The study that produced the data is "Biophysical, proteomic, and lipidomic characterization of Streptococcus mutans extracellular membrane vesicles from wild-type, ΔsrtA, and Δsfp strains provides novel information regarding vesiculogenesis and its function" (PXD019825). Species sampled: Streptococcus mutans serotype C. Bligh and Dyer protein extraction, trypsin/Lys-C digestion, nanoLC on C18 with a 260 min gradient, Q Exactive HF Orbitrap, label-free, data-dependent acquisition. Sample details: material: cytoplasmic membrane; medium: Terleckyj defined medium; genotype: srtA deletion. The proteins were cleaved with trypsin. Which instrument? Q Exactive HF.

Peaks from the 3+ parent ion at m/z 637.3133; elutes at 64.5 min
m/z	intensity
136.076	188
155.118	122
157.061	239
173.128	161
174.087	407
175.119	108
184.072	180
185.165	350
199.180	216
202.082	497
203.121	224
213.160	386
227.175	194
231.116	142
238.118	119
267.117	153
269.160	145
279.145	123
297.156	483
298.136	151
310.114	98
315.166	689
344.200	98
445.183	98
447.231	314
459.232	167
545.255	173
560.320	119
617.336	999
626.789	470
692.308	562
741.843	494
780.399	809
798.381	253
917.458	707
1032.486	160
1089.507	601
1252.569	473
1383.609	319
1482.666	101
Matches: {"NSIIVMYGDHYGIANSR": "99%"}
Molecular formula: C83H128N24O26S
Calculated mass: 1908.9152 Da
Precursor error: +1.5 ppm
Explained intensity: 91%
Bonds covered: 13 of 16
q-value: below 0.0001
Organism: Streptococcus mutans
Residues the ladder does not order: N1-S2, A14-S16
Peak assignments: 136.076 (imm. Y); 174.087 (a2+); 175.119 (y1+); 184.072 (b2-H2O+); 185.165 (internal IV-CO); 199.180 (internal II-CO); 202.082 (b2+); 203.121 (internal VM-CO); 213.160 (internal IV); 227.175 (internal II); 231.116 (internal VM); 297.156 (b3-H2O+); 298.136 (b3-NH3+); 310.114 (internal GDH); 315.166 (b3+); 344.200 (internal IVM); 447.231 (y4+); 459.232 (y8++); 545.255 (y10++); 560.320 (y5+); 617.336 (y6+); 626.789 (y11++); 692.308 (y12++); 741.843 (y13++); 780.399 (y7+); 798.381 (y14++); 917.458 (y8+); 1032.486 (y9+); 1089.507 (y10+); 1252.569 (y11+); 1383.609 (y12+); 1482.666 (y13+)